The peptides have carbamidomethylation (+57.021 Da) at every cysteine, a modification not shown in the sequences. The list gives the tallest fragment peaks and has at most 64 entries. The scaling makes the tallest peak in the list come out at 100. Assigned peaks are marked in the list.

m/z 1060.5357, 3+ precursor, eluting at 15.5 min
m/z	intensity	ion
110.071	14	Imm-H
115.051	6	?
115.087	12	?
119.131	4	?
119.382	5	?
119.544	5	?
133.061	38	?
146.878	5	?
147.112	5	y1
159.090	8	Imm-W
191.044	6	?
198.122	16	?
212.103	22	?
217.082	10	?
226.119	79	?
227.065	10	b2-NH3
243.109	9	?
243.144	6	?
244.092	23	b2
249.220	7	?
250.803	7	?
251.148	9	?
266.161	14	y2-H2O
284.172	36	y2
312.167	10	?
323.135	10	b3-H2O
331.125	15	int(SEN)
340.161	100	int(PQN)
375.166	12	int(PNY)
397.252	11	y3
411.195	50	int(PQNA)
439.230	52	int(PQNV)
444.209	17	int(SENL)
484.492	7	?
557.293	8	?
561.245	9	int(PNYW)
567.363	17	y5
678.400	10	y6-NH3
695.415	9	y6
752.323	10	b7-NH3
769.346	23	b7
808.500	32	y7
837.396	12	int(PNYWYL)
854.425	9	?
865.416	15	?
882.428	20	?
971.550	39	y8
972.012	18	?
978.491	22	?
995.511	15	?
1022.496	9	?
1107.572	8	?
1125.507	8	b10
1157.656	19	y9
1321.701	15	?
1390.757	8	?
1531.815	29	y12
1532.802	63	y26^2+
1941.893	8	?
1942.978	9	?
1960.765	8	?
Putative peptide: DQPQNVSENLLPQNAPNYWYLQGLIHK, firm
Molecular formula: C144H215N39O43 | Calculated monoisotopic mass: 3178.5836 Da | Error: +0.5 ppm | Matched intensity: 60% | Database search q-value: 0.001 | Order not shown by the fragments: P3-S7, E8-L10, L11-A15, P16-Y18, G23-L24

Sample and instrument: Sample conditions: material: cells. Enzyme used for proteolysis: trypsin. What were the spectra measured on? Orbitrap Fusion Lumos.